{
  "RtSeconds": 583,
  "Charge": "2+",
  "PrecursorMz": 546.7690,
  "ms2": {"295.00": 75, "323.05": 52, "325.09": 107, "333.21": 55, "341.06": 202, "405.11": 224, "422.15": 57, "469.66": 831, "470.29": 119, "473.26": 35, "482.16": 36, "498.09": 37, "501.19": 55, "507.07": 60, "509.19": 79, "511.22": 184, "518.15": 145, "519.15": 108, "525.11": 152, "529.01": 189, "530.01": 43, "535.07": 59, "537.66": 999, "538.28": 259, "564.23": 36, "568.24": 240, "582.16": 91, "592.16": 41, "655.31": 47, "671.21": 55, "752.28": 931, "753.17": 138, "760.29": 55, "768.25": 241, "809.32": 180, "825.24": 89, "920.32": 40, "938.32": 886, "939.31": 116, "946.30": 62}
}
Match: GLPGPPGPQGES
Confidence: 0.55
Alternative assignments: none in contention
Matched peaks: 325.09: b4, 422.15: b5, 501.19: b6-H2O, 537.66: p-H2O 2+, 655.31: b8-H2O, 671.21: y7, 768.25: y8, 825.24: y9

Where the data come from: Sample source (organism): Homo sapiens. Recorded for this sample: material: blood serum; extract: monomeric IgA1 fraction. The peptides result from digestion with trypsin. The peptides were measured on LTQ Orbitrap Velos. Fragment masses are of low resolution, good to about 0.5 m/z.